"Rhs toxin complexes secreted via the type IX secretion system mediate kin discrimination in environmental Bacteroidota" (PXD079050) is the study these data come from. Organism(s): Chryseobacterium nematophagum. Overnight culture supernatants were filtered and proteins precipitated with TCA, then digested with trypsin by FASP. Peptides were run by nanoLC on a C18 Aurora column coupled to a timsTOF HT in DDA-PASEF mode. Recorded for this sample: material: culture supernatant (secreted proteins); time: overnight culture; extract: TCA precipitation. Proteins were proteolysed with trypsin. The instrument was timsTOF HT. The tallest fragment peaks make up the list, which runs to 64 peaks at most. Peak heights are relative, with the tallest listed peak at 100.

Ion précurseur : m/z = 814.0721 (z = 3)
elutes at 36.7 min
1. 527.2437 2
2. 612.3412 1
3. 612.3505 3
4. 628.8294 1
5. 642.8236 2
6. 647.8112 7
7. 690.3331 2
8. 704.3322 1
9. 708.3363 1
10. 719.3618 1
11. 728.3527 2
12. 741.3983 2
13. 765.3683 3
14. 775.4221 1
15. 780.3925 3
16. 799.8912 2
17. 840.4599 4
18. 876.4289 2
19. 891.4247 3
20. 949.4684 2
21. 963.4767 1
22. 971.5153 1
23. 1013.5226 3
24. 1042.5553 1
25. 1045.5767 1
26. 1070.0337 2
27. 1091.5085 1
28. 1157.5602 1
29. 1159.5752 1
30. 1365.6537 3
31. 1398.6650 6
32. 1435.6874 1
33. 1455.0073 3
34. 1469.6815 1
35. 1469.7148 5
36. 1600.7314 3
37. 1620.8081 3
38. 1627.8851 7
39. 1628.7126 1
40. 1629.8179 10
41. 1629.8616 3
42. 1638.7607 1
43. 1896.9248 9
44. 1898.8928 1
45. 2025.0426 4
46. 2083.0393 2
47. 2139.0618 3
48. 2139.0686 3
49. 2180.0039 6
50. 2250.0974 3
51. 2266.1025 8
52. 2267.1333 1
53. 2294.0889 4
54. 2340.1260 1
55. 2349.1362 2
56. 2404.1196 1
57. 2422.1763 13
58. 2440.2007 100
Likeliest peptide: TAENKFEALAAHDAMVESHGALK
Confidence in the match: 99%
Alternative assignments: nothing close
Mods: none
Monoisotopic mass: 2439.1853 Da
Error: +3.8 ppm
Intensity explained: 67%
Backbone bonds with an ion: 15 of 22
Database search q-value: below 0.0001
From protein: Fumarate hydratase class II (fumC, A0A3M7LEN2)
Residues: 260-282
Species: Chryseobacterium nematophagum
Neutral mass: 2439.194 Da
Stretches of unproven order: A2-E3, F6-E7, L9-A10, S18-L22
Annotation:
ion	m/z
b5-NH3	527.2437
y6	612.3505
y12++	647.8112
y7	741.3983
y22+++	780.3925
y8	840.4599
b8	891.4247
y9	971.5153
y10	1042.5553
y20++	1070.0337
y11	1157.5602
y13	1365.6537
b13	1398.6650
b14	1469.7148
b15	1600.7314
y16	1620.8081
y18	1896.9248
b18-NH3	1898.8928
y19	2025.0426
y20	2139.0618
y21-H2O	2250.0974
a22	2266.1025
b22	2294.0889
parent	2440.2007